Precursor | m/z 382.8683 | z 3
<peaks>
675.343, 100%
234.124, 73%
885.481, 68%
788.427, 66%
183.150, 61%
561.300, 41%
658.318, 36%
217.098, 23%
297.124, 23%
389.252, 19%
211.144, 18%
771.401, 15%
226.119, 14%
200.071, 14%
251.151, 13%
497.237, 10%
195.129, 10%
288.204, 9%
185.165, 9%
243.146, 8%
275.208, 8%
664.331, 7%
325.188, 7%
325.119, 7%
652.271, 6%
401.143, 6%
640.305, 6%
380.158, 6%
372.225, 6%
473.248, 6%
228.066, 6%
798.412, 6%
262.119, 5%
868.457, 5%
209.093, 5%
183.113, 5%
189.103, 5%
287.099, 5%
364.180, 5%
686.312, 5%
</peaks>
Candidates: {"NFPLNGDNKK": "99%"}
Mods: none
Formula: C50H79N15O16
Calculated mass: 1145.5829 Da
Intensity explained: 76%
Protein's organism: Saccharomyces cerevisiae
Residues the ladder does not order: N1-F2, G6-D7
Peak annotations:
y(2) +KK	275.208
y(3) +N	389.252
y(3)^2+	195.129
y(5) +GD	561.300
y(6) +N	675.343
y(7) +L	788.427
y(8) +P	885.481
b(2) +NF	262.119
y(3)-NH3	372.225
y(6)-NH3	658.318
y(7)-NH3	771.401
y(8)-NH3	868.457
a(2)	234.124
int PL-CO	183.150
int PL	211.144
int NK	243.146
int NGD	287.099
int PLN	325.188
int NGDN	401.143
int PLNGD	497.237

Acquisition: Organism: Saccharomyces cerevisiae. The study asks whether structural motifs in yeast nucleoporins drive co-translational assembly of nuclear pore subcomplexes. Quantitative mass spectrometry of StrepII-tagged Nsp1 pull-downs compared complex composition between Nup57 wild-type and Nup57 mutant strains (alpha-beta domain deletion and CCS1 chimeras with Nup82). Sample details: material: affinity pull-down eluate. Protein digestion was performed with trypsin. The mass spectrometer was Orbitrap Fusion Lumos. Fragment m/z values are singly charged equivalents where a charge could be assigned, and as recorded otherwise.